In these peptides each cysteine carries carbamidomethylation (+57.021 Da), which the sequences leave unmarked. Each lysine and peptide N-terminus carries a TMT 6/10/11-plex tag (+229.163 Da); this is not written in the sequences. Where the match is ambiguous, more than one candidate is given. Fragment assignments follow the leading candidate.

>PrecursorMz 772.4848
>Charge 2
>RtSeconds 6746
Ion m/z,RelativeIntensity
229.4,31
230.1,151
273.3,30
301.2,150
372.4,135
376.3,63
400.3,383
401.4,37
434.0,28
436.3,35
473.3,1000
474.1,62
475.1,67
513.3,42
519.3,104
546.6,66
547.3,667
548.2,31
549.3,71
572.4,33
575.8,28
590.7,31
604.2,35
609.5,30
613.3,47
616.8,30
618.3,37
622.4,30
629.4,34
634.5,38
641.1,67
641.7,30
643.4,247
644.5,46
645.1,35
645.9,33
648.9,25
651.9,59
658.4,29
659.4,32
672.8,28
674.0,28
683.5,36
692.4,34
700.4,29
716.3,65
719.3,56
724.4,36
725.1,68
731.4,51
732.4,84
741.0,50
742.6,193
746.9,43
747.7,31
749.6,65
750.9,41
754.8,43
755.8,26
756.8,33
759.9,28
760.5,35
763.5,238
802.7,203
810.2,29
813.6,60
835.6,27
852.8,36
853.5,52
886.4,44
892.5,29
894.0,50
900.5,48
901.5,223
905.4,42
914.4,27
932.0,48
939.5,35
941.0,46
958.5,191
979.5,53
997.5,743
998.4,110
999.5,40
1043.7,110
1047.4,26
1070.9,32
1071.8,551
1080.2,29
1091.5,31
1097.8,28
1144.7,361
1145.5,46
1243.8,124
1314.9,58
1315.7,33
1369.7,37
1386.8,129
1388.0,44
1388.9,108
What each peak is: y2 at 473.3; y8 at 997.5; b3 at 547.3; b9 at 1071.8; b2 at 400.3; y9 at 1144.7; y4 at 643.4; parent-H2O++ at 763.5; b7 at 901.5; b6 at 802.7; y5 at 742.6; b8 at 958.5; b1 at 301.2; y10 at 1243.8; y8 isotope at 998.4; a3 at 519.3; y1 at 376.3; y2 isotope at 474.1; b5 at 731.4; y7 at 900.5; b2 isotope at 401.4; b3 isotope at 548.2; a1 at 273.3
ID: AVFPSAVGLPK
How sure: 99%
Mods: only the fixed ones
Formula: C68[13C]8H124N14[15N]2O17
Mass error: +0.7 ppm
Share of listed intensity explained: 62%
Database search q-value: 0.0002
Organism: Paratrimastix pyriformis
Observed mass: 1542.955 Da
Residues the ladder does not order: none

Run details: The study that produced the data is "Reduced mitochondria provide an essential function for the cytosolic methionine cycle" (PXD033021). Sample organism: Paratrimastix pyriformis. Conditions of this sample: material: cells; tmt channels: differential centrifugation subcellular fractions (LOPIT). Proteolysis was carried out with trypsin. Fragmentation was carried out by CID, with Orbitrap Fusion as the instrument. Low-resolution MS/MS; allow 0.5 m/z on fragment masses.